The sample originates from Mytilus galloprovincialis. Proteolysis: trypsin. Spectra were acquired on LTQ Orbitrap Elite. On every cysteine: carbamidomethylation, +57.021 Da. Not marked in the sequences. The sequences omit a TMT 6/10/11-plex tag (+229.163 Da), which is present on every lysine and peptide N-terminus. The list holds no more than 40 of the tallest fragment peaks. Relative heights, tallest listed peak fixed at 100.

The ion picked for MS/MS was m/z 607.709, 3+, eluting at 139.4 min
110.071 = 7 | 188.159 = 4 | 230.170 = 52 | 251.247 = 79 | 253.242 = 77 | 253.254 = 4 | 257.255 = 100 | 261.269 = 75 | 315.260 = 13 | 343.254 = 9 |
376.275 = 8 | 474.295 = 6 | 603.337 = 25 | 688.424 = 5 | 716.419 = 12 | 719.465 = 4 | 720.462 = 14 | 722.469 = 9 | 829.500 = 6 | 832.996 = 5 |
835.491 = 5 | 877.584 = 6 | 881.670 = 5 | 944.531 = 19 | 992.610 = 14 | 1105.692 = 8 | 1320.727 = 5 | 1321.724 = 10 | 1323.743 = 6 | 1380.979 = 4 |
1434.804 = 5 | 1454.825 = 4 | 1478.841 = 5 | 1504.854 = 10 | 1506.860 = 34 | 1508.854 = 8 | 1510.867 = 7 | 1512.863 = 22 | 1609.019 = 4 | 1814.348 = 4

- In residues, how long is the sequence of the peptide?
  The peptide is 10 residues long.

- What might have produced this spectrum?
  #1 IMELIDSGKK	0.99

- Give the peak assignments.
  tag ion = 230.170; a1 = 315.260; b1 = 343.254; y1 = 376.275; b2 = 474.295; b3 = 603.337; a4 = 688.424; b4 = 716.419; b5 = 829.500; y4 = 877.584; b6 = 944.531; y5 = 992.610; y6 = 1105.692; y9 = 1478.841

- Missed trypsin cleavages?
  Count: 1. Location: after K9.

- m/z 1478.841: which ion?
  The ion y9 gives the peak at m/z 1478.841; it corresponds to the last 9 residues (MELIDSGKK), charge 1+.

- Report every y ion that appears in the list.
  y1, y4, y5, y6 and y9.